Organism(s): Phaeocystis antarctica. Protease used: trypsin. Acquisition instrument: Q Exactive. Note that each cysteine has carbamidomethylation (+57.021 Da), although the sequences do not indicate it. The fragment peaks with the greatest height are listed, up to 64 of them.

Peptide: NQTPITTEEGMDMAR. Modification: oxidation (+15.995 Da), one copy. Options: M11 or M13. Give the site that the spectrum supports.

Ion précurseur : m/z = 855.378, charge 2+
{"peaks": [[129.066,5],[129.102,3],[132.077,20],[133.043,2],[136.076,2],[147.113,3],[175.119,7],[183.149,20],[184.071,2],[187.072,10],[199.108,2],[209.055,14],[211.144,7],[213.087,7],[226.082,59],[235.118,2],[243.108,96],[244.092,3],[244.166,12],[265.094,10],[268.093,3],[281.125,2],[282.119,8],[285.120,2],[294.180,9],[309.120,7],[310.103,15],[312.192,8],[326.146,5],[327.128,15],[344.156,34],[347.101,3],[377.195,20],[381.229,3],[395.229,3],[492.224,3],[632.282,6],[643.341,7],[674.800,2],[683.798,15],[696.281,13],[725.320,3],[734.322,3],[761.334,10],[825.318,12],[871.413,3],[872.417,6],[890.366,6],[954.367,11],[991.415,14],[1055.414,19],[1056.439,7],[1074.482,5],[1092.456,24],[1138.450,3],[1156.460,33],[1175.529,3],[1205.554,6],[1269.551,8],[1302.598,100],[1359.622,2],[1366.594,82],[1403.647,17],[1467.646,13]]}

A modification at M11 accounts for y3 at 377.195 and y4 at 492.224, whereas one at M13 does not. Localized to M11: NQTPITTEEGM(+15.99)DMAR.

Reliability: firm, 99%
Annotated peaks: 175.119 = y1, 377.195 = y3, 492.224 = y4, 696.281 = y6, 825.318 = y7, 954.367 = y8, 1055.414 = y9, 1156.460 = y10, 1269.551 = y11, 1366.594 = y12, 683.798 = y12++, 1467.646 = y13, 734.322 = y13++, 243.108 = b2, 344.156 = b3, 632.282 = y6-CH4SO, 890.366 = y8-CH4SO, 991.415 = y9-CH4SO, 1092.456 = y10-CH4SO, 1138.450 = y10-H2O, 1205.554 = y11-CH4SO, 1302.598 = y12-CH4SO, 674.800 = y12-H2O++, 1403.647 = y13-CH4SO, 725.320 = y13-H2O++, 226.082 = b2-NH3, 326.146 = b3-H2O, 327.128 = b3-NH3, 183.149 = PI-CO internal, 187.072 = EG internal, 199.108 = TP internal, 211.144 = PI internal, 294.180 = TPI-H2O internal, 312.192 = TPI internal